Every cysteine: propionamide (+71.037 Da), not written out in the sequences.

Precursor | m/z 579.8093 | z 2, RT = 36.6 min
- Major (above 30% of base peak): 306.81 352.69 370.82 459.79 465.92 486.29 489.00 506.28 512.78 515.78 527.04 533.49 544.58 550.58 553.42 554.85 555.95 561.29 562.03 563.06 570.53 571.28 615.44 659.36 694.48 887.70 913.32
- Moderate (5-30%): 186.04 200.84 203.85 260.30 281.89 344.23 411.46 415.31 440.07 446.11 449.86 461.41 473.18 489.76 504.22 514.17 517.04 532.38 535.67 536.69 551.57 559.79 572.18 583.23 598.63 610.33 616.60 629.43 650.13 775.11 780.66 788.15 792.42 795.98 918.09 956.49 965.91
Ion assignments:
- y4, 473.18
- y6, 659.36
- y8, 887.70
- b2, 200.84
- precursor-H2O++, 570.53
Putative peptide: EAAVESVNAIR 0.99
Formula: C48H83N15O18; Error: -0.0 ppm; Matched intensity: 9%; Cleavages seen: 4 of 10; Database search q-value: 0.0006; Organism: Desulfovibrio falkowii; Residues whose order the peaks leave open: E1-A2, V4-E5, S6-V7, N8-R11

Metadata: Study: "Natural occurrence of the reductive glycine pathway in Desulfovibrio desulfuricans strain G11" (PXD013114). Derived from Desulfovibrio falkowii. Recorded for this sample: strain: G11 (DSM 7057); material: cells; medium: heterotrophic (acetate/H2/CO2/sulphate); time: late exponential phase. Proteins were subjected to digestion with trypsin. The mass spectrometer used was LTQ Orbitrap, with CID as the fragmentation method. Fragment m/z values are accurate only to about 0.5.